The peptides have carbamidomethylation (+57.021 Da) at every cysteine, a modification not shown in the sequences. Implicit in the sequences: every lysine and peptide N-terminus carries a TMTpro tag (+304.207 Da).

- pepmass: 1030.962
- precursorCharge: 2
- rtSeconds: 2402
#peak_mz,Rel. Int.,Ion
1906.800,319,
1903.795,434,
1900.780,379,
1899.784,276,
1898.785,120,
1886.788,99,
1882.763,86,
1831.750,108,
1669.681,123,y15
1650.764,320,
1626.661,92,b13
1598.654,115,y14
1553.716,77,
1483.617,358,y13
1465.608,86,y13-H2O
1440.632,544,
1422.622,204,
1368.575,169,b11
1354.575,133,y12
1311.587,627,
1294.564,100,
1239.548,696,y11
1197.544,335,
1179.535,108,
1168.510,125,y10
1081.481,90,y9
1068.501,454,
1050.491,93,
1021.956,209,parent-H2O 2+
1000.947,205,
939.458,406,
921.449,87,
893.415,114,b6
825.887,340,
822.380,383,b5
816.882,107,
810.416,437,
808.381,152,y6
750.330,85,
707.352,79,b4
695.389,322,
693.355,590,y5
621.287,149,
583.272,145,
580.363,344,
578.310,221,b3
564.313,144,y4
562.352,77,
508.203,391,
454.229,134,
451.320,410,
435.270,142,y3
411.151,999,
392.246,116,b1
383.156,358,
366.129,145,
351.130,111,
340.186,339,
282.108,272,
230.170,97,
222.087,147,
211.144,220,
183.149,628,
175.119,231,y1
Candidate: SADEDASGSEDEEFIR 99%
Modifications: only the fixed ones; Elemental formula: C78[13C]7H130N20[15N]2O37; Share of listed intensity explained: 27%; Cleavages seen: 12 of 15; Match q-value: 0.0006; Observed mass: 2059.909 Da

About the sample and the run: Species sampled: Mus musculus. Proximity biotinylation with an Arl13b-TurboID knock-in mouse was used to map the proteome of primary cilia in brain and compare it with kidney cilia. Streptavidin-enriched biotinylated proteins from TurboID and control tissues were quantified by multiplexed TMTpro proteomics after high-pH fractionation. Sample conditions: extract: streptavidin-enriched biotinylated proteins; fraction: fraction 1. Enzyme: trypsin. Fragmentation by HCD.